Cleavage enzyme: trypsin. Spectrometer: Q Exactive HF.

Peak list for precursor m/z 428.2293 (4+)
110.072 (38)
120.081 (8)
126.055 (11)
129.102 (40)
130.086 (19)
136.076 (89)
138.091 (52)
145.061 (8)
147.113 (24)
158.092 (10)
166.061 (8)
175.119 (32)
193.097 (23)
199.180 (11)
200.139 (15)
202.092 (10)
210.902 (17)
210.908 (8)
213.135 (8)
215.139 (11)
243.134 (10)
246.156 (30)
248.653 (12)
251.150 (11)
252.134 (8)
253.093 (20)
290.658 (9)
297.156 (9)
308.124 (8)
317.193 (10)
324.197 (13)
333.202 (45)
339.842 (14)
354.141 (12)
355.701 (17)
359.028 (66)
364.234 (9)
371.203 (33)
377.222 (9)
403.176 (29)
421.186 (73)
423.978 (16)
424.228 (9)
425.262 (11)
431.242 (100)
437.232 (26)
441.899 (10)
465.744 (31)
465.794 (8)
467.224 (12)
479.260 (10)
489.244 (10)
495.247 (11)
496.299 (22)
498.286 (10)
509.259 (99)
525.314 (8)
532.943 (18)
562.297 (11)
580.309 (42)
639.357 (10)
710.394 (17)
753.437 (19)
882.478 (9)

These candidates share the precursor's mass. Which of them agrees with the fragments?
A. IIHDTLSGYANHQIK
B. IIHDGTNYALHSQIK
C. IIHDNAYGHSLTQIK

Choose A, IIHDTLSGYANHQIK. The counts of b and y ions that match are 15 for A, 5 for B and 6 for C.

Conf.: very high, 99%
Marked peaks: 147.11 is y1 | 525.31 is y4 | 639.36 is y5 | 710.39 is y6 | 355.70 is y6++ | 437.23 is y7++ | 465.74 is y8++ | 509.26 is y9++ | 339.84 is y9+++ | 495.25 is y13+++ | 532.94 is y14+++ | 364.23 is b3 | 479.26 is b4 | 580.31 is b5 | 290.66 is b5++ | 129.10 is y1-H2O | 130.09 is y1-NH3 | 562.30 is b5-H2O | 199.18 is a2 | 423.98 is precursor-NH3++++ | 308.12 is int. SGY | 354.14 is int. HDT | 467.22 is int. IHDT | 110.07 is imm(H) | 136.08 is imm(Y) | 424.23 is precursor-NH3++++ 13C